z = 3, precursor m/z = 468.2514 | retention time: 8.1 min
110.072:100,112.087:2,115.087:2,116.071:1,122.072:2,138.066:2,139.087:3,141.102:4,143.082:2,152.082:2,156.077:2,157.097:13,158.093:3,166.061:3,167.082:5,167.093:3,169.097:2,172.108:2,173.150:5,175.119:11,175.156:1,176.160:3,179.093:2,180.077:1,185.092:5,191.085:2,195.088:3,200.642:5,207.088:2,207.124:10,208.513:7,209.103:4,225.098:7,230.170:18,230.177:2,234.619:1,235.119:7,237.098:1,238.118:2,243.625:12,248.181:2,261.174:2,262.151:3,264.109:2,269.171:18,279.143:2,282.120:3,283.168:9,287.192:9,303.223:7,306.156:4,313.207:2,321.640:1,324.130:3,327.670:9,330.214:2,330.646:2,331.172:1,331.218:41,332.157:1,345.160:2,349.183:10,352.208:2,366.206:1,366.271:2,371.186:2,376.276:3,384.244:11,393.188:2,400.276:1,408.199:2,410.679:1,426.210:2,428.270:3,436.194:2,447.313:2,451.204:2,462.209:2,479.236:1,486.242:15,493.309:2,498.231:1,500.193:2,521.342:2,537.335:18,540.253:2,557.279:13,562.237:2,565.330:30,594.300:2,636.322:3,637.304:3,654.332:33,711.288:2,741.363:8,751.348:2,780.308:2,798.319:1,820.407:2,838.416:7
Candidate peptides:
  [+229.1629]-TPHPSPAHSSR (99%)
Chemical formula: C57[13C]4H96N19[15N]O18
Precursor mass error: +0.5 ppm
Explained intensity: 74%
Backbone bonds with an ion: 10 of 10
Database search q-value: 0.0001
Source protein: Rho family-interacting cell polarization regulator 1 (RIPOR1, Q6ZS17)
Position in protein: 728-738
Protein's organism: Homo sapiens
Neutral mass: 1401.732 Da
Fragment assignments: 175.119 [y1]; 262.151 [y2]; 349.183 [y3]; 486.242 [y4]; 243.625 [y4^2]; 557.279 [y5]; 279.143 [y5^2]; 654.332 [y6]; 327.670 [y6^2]; 741.363 [y7]; 371.186 [y7^2]; 838.416 [y8]; 331.218 [b1]; 428.270 [b2]; 565.330 [b3]; 283.168 [b3^2]; 158.093 [y1-NH3]; 331.172 [y3-H2O]; 332.157 [y3-NH3]; 234.619 [y4-H2O^2]; 540.253 [y5-NH3]; 636.322 [y6-H2O]; 637.304 [y6-NH3]; 820.407 [y8-H2O]; 479.236 [y9-H2O^2]; 366.206 [b5-H2O^2]; 303.223 [a1]; 400.276 [a2]; 537.335 [a3]; 141.102 [int(PA-CO)]; 157.097 [int(PS-CO)]; 167.082 [int(PS-H2O)]; 169.097 [int(PA)]; 185.092 [int(PS)]; 207.088 [int(HS-H2O)]; 207.124 [int(PH-CO)]; 209.103 [int(AH)]; 225.098 [int(HS)]; 235.119 [int(PH)]; 306.156 [int(PAH)]; 393.188 [int(SPAH)]; 110.072 [H immonium]; 112.087 [R-NH3 immonium]; 230.170 [cleaved tag]

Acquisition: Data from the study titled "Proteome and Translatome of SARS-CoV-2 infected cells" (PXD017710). Taxon: Homo sapiens. Sample details: run type: fraction series; material: cells; fraction: 8. Digest: trypsin. Mass spectrometer: Q Exactive HF. Fragmentation method: HCD.